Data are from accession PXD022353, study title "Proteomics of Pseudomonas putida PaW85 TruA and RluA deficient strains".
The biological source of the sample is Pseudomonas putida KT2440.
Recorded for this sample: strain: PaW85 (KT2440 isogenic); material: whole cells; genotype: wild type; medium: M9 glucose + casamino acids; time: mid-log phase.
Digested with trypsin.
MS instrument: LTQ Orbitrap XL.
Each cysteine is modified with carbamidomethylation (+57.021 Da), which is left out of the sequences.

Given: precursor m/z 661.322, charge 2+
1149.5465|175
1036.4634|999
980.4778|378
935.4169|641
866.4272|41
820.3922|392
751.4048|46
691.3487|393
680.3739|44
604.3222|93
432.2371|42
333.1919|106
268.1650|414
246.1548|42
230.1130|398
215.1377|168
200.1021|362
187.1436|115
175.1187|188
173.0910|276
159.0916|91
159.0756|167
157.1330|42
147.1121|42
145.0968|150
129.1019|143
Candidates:
1) ATLTDESTAWAR	0.99
Elemental formula: C56H88N16O21; Calculated monoisotopic mass: 1320.6310 Da; Cleavages seen: 9 of 11; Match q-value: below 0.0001; Protein match: Uncharacterized protein (PP_1423, Q88MZ5); Position in protein: 93-104; Stretches of unproven order: A1-T2, T8-A9
Peaks accounted for: {"a2": 145.0968, "immonium W": 159.0916, "b2": 173.0910, "y1": 175.1187, "internal TL-CO": 187.1436, "internal TL": 215.1377, "y2": 246.1548, "b3-H2O": 268.1650, "y3": 432.2371, "y5": 604.3222, "y6": 691.3487, "y7": 820.3922, "y8": 935.4169, "y9": 1036.4634, "y10": 1149.5465}
Probable co-eluting peptide: SAALNDAYQTLR/2 at m/z 661.84, with b2 159.0756, b3 230.1130, y5 680.3739, y6 751.4048, y7 866.4272, y8 980.4778